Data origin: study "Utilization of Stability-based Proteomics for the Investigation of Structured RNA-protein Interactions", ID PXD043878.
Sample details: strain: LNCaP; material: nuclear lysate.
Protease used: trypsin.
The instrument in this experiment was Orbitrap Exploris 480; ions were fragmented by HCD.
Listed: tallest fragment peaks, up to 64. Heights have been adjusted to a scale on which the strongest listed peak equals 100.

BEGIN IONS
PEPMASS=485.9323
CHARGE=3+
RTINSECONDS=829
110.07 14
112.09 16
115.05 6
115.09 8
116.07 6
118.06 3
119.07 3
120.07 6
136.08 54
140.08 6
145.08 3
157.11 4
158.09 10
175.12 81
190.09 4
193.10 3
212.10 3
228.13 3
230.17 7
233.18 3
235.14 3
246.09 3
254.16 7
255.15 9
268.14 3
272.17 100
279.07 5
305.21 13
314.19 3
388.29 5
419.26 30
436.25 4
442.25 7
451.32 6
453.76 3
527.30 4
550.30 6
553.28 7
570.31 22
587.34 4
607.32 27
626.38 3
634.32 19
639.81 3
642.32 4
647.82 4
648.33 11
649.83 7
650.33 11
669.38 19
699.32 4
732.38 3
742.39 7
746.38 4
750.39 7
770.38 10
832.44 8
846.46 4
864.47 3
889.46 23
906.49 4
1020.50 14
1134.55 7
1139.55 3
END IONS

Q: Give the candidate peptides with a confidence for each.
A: [TMTpro]-NMGYVQQRR
Match probability: 99%

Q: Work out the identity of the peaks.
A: imm. R-NH3 = 112.09, imm. Y = 136.08, y_1-H2O = 157.11, y_1-NH3 = 158.09, y_1 = 175.12, int. VQ = 228.13, cleaved tag = 305.21, y_2-NH3 = 314.19, b_1 = 419.26, y_3-NH3 = 442.25, b_2 = 550.30, y_4-NH3 = 570.31, y_4 = 587.34, b_3 = 607.32, y_5-NH3 = 669.38, a_4 = 742.39, b_4 = 770.38, y_6-NH3 = 832.44, y_7-NH3 = 889.46, y_7 = 906.49, y_8-NH3 = 1020.50

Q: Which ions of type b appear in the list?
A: b1, b2, b3 and b4.

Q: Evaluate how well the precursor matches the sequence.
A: Error in ppm: +0.9 (calculated m/z 485.9318).

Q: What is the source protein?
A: Mitotic checkpoint protein BUB3 (BUB3, O43684), residues 166 to 174.